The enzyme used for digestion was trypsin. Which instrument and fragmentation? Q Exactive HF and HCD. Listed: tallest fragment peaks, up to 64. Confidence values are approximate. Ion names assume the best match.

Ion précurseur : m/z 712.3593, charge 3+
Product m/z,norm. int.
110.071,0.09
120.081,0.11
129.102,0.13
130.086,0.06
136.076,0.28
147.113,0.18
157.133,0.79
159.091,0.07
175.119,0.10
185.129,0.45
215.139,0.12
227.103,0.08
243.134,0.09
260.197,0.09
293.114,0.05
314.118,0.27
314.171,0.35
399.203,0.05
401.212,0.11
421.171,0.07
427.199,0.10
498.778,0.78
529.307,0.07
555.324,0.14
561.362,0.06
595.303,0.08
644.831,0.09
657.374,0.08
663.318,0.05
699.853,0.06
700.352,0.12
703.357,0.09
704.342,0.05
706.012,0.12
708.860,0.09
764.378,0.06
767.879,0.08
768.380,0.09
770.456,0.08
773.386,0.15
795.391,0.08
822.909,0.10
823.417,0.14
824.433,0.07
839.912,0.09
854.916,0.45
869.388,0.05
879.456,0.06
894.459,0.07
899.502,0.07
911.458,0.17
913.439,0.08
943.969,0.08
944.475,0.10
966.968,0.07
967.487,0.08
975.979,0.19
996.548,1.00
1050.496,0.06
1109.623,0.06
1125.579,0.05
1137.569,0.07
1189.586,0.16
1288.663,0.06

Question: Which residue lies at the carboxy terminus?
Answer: Lysine, i.e. K.

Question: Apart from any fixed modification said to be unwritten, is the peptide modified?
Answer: Affirmative: oxidation on M13.

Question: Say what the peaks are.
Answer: imm H = 110.07 | y1-H2O = 129.10 | y1-NH3 = 130.09 | imm Y = 136.08 | y1 = 147.11 | a2 = 157.13 | b2 = 185.13 | internal TL = 215.14 | internal IE = 243.13 | y2 = 260.20 | internal YE = 293.11 | b3 = 314.17 | internal YEQ = 421.17 | y5 = 561.36 | y11^2 = 595.30 | y12^2 = 644.83 | y13-H2O^2 = 699.85 | y13-NH3^2 = 700.35 | y13^2 = 708.86 | y14-H2O^2 = 764.38 | y14^2 = 773.39 | y7 = 823.42 | y15^2 = 854.92 | y16-CH4SO^2 = 879.46 | y8 = 894.46 | y16^2 = 911.46 | y17-H2O^2 = 966.97 | y17^2 = 975.98 | y11 = 1189.59 | y12 = 1288.66

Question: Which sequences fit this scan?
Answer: AIEIYEQVGTHAM[Oxidation]DSTLLK
ID confidence: 99%
Runners-up: n/a